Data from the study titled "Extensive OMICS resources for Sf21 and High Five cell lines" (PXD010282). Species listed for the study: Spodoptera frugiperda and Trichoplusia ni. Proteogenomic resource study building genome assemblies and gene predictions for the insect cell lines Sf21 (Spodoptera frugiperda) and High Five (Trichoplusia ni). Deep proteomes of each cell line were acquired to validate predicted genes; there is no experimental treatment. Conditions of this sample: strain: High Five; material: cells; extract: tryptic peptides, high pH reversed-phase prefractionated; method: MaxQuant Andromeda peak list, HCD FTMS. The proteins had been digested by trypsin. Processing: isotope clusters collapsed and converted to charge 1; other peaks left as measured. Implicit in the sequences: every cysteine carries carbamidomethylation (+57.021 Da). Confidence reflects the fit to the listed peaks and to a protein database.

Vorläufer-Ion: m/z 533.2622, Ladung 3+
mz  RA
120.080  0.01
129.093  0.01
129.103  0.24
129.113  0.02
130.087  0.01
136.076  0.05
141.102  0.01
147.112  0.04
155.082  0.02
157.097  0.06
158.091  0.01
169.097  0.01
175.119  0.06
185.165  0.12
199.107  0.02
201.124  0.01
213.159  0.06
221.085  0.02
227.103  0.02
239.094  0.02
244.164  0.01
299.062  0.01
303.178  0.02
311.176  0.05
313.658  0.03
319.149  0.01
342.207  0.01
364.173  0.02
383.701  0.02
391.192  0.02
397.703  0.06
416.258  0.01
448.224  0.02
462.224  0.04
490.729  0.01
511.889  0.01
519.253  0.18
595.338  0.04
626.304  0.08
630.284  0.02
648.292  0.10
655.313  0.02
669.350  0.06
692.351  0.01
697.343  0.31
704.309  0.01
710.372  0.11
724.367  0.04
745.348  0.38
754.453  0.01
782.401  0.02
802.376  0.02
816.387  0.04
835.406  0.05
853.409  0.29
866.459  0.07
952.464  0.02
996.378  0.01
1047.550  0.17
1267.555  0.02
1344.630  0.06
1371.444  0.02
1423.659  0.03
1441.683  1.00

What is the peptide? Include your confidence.
GVPGRWEAPEGATDR
Confidence: 99%
Competing matches: none found

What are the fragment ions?
y1	175.119
y3	391.192
y4	462.224
y5	519.253
y6	648.292
y7	745.348
y8	816.387
y12	1344.630
y13	1441.683
b2	157.097
b4	311.176
b7	782.401
b14	1423.659
y1-NH3	158.091
y6-H2O	630.284
y7-H2O++	364.173
a2	129.103
internal-AP-CO	141.102
internal-PG	155.082
internal-AP	169.097
internal-PE-CO	199.107
internal-PE	227.103
internal-PGRWE	626.304
internal-PGRWEA	697.343
R immonium	129.113